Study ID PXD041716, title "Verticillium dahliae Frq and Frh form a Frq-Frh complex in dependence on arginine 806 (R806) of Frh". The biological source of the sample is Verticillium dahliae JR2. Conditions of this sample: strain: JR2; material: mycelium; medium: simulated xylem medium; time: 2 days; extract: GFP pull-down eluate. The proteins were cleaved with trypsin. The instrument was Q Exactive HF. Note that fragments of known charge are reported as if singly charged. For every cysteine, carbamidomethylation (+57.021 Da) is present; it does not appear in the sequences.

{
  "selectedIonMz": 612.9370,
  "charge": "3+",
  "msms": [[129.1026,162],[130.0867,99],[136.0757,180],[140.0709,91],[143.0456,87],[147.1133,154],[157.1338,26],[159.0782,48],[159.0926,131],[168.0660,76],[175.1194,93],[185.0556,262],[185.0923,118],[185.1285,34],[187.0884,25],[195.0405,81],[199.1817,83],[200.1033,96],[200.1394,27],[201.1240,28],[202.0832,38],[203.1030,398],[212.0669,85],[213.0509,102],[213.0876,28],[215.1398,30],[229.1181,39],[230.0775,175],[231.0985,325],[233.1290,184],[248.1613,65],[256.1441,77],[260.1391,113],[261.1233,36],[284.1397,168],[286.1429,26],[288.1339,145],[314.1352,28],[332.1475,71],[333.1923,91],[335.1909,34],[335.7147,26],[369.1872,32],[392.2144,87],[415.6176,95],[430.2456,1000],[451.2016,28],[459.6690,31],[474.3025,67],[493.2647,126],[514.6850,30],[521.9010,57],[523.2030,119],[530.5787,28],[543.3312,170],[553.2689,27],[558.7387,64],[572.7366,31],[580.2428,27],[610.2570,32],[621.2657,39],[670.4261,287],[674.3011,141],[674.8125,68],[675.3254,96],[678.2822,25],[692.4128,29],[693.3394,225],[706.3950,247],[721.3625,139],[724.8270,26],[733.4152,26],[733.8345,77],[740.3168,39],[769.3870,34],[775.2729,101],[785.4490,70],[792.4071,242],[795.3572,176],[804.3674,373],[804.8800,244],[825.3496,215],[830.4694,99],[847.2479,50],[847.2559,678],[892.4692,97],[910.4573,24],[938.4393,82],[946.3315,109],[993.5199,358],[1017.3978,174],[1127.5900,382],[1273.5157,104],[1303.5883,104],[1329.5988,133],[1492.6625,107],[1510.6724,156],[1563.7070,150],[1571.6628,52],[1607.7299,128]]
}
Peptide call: DNPYGFDVVVEATGSTK and a calcium ion in place of two protons (+37.947 Da), position not fixed by the fragments (probable, 90%)
Source protein: Enoyl reductase (ER) domain-containing protein (BJF96_g212, A0A2J8F1L9)
Protein positions: 233-249
Precursor neutral mass: 1835.789 Da
Peak identities:
- y1-H2O, 129.1026
- y1-NH3, 130.0867
- immonium Y, 136.0757
- y1, 147.1133
- y3-H2O++, 159.0926
- a2, 202.0832
- b2-H2O, 212.0669
- b2-NH3, 213.0509
- b2, 230.0775
- y2, 248.1613
- y3, 335.1909
- y4, 392.2144
- y5, 493.2647
- y13++, 674.3011
- y7-H2O, 675.3254
- y7, 693.3394
- y8, 792.4071
- y15-H2O++, 795.3572
- y15++, 804.3674
- b7, 847.2559
- b8, 946.3315
- b11, 1273.5157
- y13-H2O, 1329.5988
- y14-H2O, 1492.6625
- y14, 1510.6724
- y15, 1607.7299